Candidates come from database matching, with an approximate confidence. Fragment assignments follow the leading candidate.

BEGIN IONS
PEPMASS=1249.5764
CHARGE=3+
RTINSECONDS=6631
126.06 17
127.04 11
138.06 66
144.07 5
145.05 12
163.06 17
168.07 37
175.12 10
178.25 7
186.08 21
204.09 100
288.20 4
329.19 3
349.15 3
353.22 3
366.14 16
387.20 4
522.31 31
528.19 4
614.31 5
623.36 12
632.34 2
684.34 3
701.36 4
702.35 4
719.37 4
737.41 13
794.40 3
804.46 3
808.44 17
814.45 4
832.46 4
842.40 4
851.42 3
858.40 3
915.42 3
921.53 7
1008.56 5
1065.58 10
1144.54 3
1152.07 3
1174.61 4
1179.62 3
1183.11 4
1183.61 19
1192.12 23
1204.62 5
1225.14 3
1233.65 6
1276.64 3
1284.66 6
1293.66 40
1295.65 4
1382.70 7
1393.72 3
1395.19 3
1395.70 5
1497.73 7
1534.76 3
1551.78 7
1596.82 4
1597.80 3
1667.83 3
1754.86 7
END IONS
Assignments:
* 175.12 = y1 +R
* 288.20 = y2 +L
* 522.31 = y4 +PH
* 623.36 = y5 +T
* 737.41 = y6 +N
* 808.44 = y7 +A
* 921.53 = y8 +L
* 1008.56 = y9 +S
* 1065.58 = y10 +G
* 1179.62 = y11 +N
* 1393.72 = y13 +VD
* 1551.78 = y15 +SA
* 632.34 = b6
* 719.37 = b7 +S
* 832.46 = b8 +I
* 1204.62 = b12
* 1276.64 = y12-H2O
* 1534.76 = y15-NH3
* 353.22 = b4-H2O
* 701.36 = b7-H2O
* 702.35 = b7-NH3
* 814.45 = b8-H2O
* 804.46 = a8
* 138.06 = oxonium HexNAc fragment
* 144.07 = oxonium HexNAc fragment
* 168.07 = oxonium HexNAc-2H2O
* 186.08 = oxonium HexNAc-H2O
* 204.09 = oxonium HexNAc
* 366.14 = oxonium HexHexNAc
* 528.19 = oxonium Hex2HexNAc
* 1192.12 = Y0++
* 1293.66 = Y1++
* 1395.19 = Y2++
* 349.15 = internal-SFN
* 1395.70 = Y2++ isotope
Best candidate: LGLSFNSISAVDNGSLANTPHLR plus an N-glycan near 1362 Da; its composition is open, taking the precursor as the M+1 isotope peak (fairly confident, 90%)

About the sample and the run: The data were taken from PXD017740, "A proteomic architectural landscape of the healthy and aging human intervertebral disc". Biological source: Homo sapiens. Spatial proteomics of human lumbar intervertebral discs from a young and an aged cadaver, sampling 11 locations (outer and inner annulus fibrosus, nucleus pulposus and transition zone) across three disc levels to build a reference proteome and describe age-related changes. The sample: material: intervertebral disc; extract: 4M guanidine hydrochloride extract, tryptic peptides; fraction: high pH reversed-phase fraction 2. Digestion protease: trypsin. The fragmentation method was HCD, and the measurements were made on Orbitrap Fusion Lumos.